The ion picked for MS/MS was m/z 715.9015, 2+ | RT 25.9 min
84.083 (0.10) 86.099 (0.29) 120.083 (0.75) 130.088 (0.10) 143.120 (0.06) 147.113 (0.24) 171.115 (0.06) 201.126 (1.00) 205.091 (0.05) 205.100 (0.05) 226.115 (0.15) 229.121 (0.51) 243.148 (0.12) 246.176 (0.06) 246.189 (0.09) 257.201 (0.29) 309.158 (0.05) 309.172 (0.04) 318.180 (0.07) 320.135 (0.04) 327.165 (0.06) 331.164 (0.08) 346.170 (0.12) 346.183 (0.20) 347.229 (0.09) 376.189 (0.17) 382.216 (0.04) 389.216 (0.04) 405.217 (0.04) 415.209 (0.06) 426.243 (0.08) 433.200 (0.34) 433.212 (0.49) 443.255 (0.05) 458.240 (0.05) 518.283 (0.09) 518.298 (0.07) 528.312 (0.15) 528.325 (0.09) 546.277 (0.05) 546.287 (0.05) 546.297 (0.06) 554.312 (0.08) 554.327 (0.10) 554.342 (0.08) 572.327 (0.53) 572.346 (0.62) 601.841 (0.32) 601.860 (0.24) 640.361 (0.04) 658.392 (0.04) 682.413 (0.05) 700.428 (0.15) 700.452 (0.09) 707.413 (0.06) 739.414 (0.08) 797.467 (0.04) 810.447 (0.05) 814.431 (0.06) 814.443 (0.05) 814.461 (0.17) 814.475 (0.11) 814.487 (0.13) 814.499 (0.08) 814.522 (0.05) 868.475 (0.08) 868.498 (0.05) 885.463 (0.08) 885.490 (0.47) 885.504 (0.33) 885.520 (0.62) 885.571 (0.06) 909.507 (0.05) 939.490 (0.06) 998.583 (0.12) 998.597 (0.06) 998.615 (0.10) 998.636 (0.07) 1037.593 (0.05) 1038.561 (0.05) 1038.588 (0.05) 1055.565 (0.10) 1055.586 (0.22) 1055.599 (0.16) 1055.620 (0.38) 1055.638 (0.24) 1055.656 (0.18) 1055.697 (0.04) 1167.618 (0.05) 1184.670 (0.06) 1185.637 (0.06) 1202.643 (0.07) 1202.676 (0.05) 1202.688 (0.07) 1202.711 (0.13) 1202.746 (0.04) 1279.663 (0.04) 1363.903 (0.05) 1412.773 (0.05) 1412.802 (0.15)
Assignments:
* 147.11 = y1
* 347.23 = y3
* 572.35 = y5
* 700.43 = y6
* 814.48 = y7
* 885.52 = y8
* 443.26 = y8++
* 998.60 = y9
* 1055.62 = y10
* 528.31 = y10++
* 1202.69 = y11
* 601.84 = y11++
* 658.39 = y12++
* 229.12 = b2
* 376.19 = b3
* 433.21 = b4
* 546.30 = b5
* 1185.64 = b11
* 130.09 = y1-NH3
* 554.33 = y5-H2O
* 682.41 = y6-H2O
* 797.47 = y7-NH3
* 868.50 = y8-NH3
* 1037.59 = y10-H2O
* 1038.59 = y10-NH3
* 1184.67 = y11-H2O
* 939.49 = b9-NH3
* 1167.62 = b11-H2O
* 201.13 = a2
* 405.22 = a4
* 518.30 = a5
* 309.16 = internal PQT-H2O
* 318.18 = internal LFG
* 327.17 = internal PQT
* 389.22 = internal FGIA
* 86.10 = immonium L/I
* 120.08 = immonium F
Peptide matches:
1. DLFGIANKPQTVK, probability 0.99
Share of listed intensity explained: 50%; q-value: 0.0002; Protein: Secreted protein (SGL43_03765, A0ABN8V2H2); Protein positions: 217-229; Measured neutral mass: 1429.788 Da; Order taken from the database: P9-Q10

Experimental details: Organism(s): Streptomyces globisporus. Digestion was done with trypsin. Run on TripleTOF 5600.